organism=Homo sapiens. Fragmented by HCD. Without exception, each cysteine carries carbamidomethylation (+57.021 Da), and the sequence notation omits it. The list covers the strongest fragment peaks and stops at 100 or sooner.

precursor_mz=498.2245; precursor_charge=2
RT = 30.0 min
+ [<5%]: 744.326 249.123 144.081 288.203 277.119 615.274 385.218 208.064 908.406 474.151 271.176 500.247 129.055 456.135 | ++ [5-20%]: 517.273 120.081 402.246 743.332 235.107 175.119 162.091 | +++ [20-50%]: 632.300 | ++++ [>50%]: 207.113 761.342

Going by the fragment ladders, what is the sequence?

The precursor appears at m/z 498.2245 with charge 2+; its neutral mass is 994.434 Da.

y ions in order from the C-terminus, measured from water plus a proton (19.018):
y1 175.119: +156.101 = R
y2 288.203: +113.084 = L/I
y3 402.246: +114.043 = N
y4 517.273: +115.027 = D
y5 632.300: +115.027 = D
y6 761.342: +129.042 = E
y7 908.406: +147.064 = F
Difference between MH+ and the last y ion: 87.04 = S

Calculated mass 994.436 Da; matched peptide SFEDDNIR. Telling L from I takes more than these masses.

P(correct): 0.99
Marked peaks: immonium F 120.081; y1 175.119; a2 207.113; b2 235.107; int FE-CO 249.123; y2-NH3 271.176; int FE 277.119; y2 288.203; y3-NH3 385.218; y3 402.246; y4-NH3 500.247; y4 517.273; y5-NH3 615.274; y5 632.300; y6-H2O 743.332; y6 761.342; y7 908.406